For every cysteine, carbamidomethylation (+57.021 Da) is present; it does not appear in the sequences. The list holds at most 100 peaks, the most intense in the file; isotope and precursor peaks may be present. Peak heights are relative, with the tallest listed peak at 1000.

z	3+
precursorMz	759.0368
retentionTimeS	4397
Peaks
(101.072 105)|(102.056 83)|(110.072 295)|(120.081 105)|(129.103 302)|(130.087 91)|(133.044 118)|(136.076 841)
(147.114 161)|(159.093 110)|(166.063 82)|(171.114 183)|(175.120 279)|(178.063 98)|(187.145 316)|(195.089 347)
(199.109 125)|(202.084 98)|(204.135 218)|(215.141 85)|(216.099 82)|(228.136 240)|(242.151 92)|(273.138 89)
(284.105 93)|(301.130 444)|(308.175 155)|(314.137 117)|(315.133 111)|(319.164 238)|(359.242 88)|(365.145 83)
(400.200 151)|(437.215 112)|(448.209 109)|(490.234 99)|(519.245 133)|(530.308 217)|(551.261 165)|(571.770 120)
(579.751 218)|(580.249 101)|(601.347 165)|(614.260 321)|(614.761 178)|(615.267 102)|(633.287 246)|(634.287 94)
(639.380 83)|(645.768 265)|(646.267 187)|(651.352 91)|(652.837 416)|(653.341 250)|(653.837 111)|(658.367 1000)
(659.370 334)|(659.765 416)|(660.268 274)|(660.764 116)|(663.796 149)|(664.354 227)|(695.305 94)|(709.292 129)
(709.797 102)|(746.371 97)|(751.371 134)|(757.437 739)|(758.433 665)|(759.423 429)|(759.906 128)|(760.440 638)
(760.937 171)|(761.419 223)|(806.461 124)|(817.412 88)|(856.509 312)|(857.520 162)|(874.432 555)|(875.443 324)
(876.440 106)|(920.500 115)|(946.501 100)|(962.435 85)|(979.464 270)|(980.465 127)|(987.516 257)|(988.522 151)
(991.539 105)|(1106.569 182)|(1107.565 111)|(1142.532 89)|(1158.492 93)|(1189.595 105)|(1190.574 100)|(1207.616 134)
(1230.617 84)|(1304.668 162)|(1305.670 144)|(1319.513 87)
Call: GHLENISNNYM[Oxidation]IGAINAENGK
Estimated probability: 99%
Formula: C95H151N29O34S
Precursor mass error: +8.2 ppm
Matched intensity: 21%
From protein: Aconitate hydratase, mitochondrial (ACO1, P82611)
Order not shown by the fragments: G1-H2, M11-N19
Fragment ions: y1 at 147.114, y2 at 204.135, b2 at 195.089, b3 at 308.175, b4 at 437.215, b5 at 551.261, b6 at 664.354, b7 at 751.371, b9 at 979.464, b9²⁺ at 490.234, b10 at 1142.532, b10²⁺ at 571.770, y1-H2O at 129.103, y1-NH3 at 130.087, y8-NH3²⁺ at 400.200, b9-NH3 at 962.435, internal IGA at 242.151, internal NAE at 315.133, E immonium at 102.056, H immonium at 110.072, Y immonium at 136.076, b9 M+1 at 980.465
Looks chimeric with: YHVVDHEYDCVVVGAGGAGLR, 3+, precursor 758.37. Ions: y1 at 175.120, b2 at 301.130, y6 at 530.308, y7 at 601.347, y8 at 658.367, y9 at 757.437, y10 at 856.509, b9 at 1158.492

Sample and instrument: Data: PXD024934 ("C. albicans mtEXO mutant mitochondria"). The sample was sourced from Candida albicans. Experimental condition: material: isolated mitochondria; extract: FASP trypsin digest. Peptides were produced with trypsin as the protease. Spectra from LTQ Orbitrap Elite, fragmentation method HCD.